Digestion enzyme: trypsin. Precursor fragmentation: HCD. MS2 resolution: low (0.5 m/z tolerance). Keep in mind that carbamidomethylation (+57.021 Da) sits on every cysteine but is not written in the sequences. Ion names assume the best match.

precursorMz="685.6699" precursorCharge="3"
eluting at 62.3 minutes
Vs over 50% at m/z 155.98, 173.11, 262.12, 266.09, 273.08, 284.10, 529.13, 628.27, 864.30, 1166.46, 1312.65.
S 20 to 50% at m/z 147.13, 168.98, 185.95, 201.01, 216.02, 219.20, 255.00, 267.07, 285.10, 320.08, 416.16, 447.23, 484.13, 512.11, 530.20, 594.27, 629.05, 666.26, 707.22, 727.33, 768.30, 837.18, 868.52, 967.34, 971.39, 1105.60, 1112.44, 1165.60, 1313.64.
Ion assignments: 147.13 is y1 +K | 284.10 is y2 +H | 512.11 is y4 +LD | 868.52 is y7 +KLD | 1112.44 is y9 +ED | 1312.65 is y11 +SL | 484.13 is y12+++ +H | 971.39 is y16++ | 201.01 is b2 +LS | 594.27 is b10++ | 266.09 is y2-H2O | 173.11 is a2 | 1313.64 is y11 isotope
ID: LSQ(deam)EFHSLEDKLDLDHK
Certainty: moderate
Precursor neutral mass: 2053.988 Da